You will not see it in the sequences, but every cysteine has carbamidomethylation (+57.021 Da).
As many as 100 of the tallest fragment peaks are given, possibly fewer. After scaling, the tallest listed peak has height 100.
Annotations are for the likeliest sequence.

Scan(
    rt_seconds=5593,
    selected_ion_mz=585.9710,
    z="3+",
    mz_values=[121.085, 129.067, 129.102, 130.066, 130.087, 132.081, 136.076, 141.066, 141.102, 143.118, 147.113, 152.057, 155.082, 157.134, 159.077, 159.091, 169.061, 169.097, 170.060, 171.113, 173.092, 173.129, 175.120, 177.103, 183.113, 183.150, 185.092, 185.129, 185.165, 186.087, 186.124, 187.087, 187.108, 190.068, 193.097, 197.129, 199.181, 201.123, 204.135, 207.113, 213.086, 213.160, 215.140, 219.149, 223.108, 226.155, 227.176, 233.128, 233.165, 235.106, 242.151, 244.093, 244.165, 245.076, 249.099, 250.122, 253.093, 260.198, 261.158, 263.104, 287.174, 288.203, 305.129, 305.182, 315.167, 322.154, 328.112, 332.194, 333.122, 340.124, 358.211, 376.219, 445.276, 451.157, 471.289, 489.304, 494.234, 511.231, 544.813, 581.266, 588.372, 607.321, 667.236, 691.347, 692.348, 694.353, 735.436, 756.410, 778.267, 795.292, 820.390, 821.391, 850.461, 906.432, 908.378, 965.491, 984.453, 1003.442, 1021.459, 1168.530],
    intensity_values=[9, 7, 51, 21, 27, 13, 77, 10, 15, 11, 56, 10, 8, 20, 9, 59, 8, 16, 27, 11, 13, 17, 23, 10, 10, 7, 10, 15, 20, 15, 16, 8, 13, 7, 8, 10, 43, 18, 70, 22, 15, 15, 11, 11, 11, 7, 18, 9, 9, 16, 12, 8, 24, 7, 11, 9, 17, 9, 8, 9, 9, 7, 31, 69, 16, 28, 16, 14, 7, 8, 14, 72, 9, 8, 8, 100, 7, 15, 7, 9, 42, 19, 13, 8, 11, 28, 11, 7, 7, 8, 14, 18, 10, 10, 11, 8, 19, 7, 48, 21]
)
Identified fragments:
- y1-H2O, 129.102
- y1-NH3, 130.087
- y1, 147.113
- y2-H2O, 186.124
- y2-NH3, 187.108
- a2, 199.181
- y2, 204.135
- b2, 227.176
- y3-H2O, 287.174
- y3, 305.182
- internal PDD, 328.112
- internal HDS, 340.124
- y4-H2O, 358.211
- y4, 376.219
- y5-H2O, 471.289
- y5, 489.304
- internal LQHD, 494.234
- b9^2, 511.231
- y6, 588.372
- b5, 607.321
- b6, 694.353
- y7, 735.436
- y8, 850.461
- b8, 906.432
- y9, 965.491
- b9-H2O, 1003.442
- b9, 1021.459
- b10, 1168.530
Top hit: ILQHDSPDDFVIATGK, 0.99
Molecular formula: C78H122N20O26
Monoisotopic mass: 1754.8839 Da
Source protein: GDP-mannose 4,6 dehydratase 1 (bre-1, Q18801)
Residues: 290-305
Species: Caenorhabditis elegans
Measured neutral mass: 1754.891 Da
Order not shown by the fragments: Q3-D5
Likely also present: WYEDMLQGK, charge 2, m/z 585.27; its peaks: y3 332.194, y4 445.276, y6 691.347, y7 820.390

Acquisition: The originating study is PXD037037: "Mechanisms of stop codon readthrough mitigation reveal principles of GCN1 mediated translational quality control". Species listed for the study: Caenorhabditis elegans and Homo sapiens. Protein digestion was performed with trypsin. Instrument: Q Exactive HF (fragmentation by HCD).